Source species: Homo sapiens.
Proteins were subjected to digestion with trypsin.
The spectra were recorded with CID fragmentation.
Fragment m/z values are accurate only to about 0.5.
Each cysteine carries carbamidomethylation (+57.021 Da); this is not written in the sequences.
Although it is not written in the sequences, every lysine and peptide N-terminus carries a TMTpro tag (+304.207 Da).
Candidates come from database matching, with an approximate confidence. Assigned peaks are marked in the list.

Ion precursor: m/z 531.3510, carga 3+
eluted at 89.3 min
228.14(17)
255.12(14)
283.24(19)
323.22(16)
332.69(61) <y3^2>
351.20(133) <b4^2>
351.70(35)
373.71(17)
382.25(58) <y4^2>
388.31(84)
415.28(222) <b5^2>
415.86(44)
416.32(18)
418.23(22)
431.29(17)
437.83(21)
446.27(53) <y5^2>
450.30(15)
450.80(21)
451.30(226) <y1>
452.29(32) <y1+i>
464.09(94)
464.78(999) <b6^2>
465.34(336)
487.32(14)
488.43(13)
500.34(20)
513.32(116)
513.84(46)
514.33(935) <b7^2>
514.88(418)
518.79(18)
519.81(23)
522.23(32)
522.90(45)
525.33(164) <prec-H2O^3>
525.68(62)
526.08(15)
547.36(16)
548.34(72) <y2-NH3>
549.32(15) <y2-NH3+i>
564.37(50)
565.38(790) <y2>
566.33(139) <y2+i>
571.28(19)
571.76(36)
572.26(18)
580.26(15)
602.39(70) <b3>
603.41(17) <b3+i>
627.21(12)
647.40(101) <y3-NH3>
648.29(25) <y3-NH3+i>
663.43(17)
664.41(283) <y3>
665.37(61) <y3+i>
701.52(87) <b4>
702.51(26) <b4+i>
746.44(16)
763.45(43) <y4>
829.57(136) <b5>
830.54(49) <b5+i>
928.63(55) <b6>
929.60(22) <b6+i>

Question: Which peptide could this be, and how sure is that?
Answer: ALLVQVVNK (99%)

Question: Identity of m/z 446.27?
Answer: You are looking at y5^2 at m/z 446.27, which corresponds to the last 5 residues (QVVNK), charge 2+.

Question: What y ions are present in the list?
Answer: y1, y2, y3, y4 and y5.

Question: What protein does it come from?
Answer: CCAAT/enhancer-binding protein zeta (CEBPZ, Q03701), residues 382 to 390.

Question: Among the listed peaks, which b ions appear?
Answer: b3, b4, b5, b6 and b7.